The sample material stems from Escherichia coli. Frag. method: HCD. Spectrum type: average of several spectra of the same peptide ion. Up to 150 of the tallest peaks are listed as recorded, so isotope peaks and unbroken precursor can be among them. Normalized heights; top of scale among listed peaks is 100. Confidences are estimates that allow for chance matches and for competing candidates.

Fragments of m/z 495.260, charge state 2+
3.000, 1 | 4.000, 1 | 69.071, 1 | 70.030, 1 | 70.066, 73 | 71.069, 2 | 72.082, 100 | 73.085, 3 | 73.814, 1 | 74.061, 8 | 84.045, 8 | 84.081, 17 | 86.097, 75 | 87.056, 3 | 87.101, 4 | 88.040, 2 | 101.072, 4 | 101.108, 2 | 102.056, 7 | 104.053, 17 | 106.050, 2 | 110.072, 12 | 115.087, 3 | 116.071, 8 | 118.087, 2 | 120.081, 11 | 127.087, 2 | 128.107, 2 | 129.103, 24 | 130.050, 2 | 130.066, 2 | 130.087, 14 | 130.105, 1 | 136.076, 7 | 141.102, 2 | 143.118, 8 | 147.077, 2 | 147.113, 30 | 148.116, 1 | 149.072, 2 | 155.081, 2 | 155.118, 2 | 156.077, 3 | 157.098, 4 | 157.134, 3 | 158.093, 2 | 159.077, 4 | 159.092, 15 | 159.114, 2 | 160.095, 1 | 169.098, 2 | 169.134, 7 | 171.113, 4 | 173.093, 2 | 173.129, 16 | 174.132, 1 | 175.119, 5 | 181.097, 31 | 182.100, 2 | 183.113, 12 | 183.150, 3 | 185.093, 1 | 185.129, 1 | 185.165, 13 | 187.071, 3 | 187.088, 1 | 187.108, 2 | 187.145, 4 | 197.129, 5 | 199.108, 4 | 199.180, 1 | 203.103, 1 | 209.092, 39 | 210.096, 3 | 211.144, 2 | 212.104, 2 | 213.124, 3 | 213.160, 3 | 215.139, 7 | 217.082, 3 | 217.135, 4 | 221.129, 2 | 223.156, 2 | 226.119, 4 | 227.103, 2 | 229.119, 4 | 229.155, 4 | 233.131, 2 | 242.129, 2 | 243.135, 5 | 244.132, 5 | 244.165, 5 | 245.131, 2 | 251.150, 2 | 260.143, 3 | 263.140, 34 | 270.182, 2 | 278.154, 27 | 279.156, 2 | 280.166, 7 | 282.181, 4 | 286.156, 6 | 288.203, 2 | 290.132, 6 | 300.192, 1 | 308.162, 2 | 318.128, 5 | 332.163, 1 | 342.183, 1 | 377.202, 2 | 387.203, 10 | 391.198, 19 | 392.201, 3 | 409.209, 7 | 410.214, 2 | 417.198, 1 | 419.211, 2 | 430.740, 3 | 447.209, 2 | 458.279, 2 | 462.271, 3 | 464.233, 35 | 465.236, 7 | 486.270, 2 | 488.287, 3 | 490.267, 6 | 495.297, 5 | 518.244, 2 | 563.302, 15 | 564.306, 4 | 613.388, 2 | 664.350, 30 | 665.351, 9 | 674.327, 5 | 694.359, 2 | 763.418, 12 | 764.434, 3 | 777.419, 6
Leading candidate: EPVTVWMK
How sure: firm
Formula: C46H72N10O12S
Calculated mass: 988.5052 Da
Intensity explained: 56%
Bonds covered: 7 of 7
Protein match: Alanine racemase, biosynthetic (alr, P0A6B4)
Residues: 115-122
Taxon: Escherichia coli
Peak identities: 70.066 = imm P; 71.069 = imm P isotope; 72.082 = imm V; 73.085 = imm V isotope; 74.061 = imm T; 84.045 = imm E-H2O; 84.081 = imm K-NH3; 101.108 = imm K; 102.056 = a1; 104.053 = imm M; 129.103 = y1-H2O; 130.087 = y1-NH3; 147.113 = y1; 148.116 = y1 isotope; 159.092 = imm W; 160.095 = imm W isotope; 169.134 = internal-PV-CO; 197.129 = internal-PV; 199.108 = a2; 209.092 = b2-H2O; 210.096 = b2-H2O isotope; 227.103 = b2; 260.143 = y2-H2O; 278.154 = y2; 279.156 = y2 isotope; 282.181 = internal-VTV-H2O; 286.156 = internal-VW; 290.132 = internal-WM-CO; 300.192 = internal-VTV; 308.162 = b3-H2O; 318.128 = internal-WM; 387.203 = internal-TVW; 409.209 = b4-H2O; 410.214 = b4-H2O isotope; 417.198 = internal-VWM; 430.740 = y7^2+; 447.209 = y3-NH3; 464.233 = y3; 465.236 = y3 isotope; 486.270 = internal-VTVW; 518.244 = internal-TVWM; 563.302 = y4; 564.306 = y4 isotope; 664.350 = y5; 665.351 = y5 isotope; 694.359 = b6-H2O; 763.418 = y6; 764.434 = y6 isotope